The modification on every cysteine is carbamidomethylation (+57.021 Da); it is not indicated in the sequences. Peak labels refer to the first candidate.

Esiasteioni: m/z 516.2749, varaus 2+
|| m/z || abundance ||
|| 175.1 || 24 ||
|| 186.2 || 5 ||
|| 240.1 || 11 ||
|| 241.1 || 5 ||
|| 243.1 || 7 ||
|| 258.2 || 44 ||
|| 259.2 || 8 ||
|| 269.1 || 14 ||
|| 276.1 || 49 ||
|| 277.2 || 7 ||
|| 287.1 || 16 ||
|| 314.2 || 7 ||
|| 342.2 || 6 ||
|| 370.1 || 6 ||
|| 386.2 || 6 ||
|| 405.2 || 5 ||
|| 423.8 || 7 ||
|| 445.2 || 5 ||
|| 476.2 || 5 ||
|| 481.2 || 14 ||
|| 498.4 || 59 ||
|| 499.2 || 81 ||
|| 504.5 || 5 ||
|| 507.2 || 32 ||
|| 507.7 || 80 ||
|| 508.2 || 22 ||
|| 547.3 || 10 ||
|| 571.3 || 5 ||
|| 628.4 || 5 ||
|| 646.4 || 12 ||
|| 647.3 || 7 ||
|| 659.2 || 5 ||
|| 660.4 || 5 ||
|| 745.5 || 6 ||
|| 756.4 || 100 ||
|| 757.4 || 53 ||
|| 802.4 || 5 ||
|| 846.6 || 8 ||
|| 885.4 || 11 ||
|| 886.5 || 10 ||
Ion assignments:
276.1	y2 +EK
547.3	y4 +RD
646.4	y5 +V
745.5	y6 +V
846.6	y7 +T
423.8	y7^2
481.2	y8^2 +N
186.2	b2 +AN
287.1	b3 +T
386.2	b4 +V
756.4	b7 +VRD
885.4	b8 +E
258.2	y2-18
628.4	y5-18
269.1	b3-18
507.7	parent-18^2
647.3	y5 iso1
757.4	b7 iso1
Proposed sequence: ANTVVRDEK (99%)
Mods: none; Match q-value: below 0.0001; Protein match: ADF-H domain-containing protein (AB1Y20_016788, A0AB34IB35); Protein positions: 248-256; Residues the ladder does not order: R6-D7

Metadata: The biological source of the sample is Prymnesium parvum. Conditions of this sample: strain: 12B1; material: lyophilized cell pellet; extract: tryptic peptides (urea/SDS lysate). The digesting enzyme was trypsin. Instrument: Orbitrap Fusion; fragmentation: CID. Fragments were measured at unit resolution, so match them within 0.5 m/z.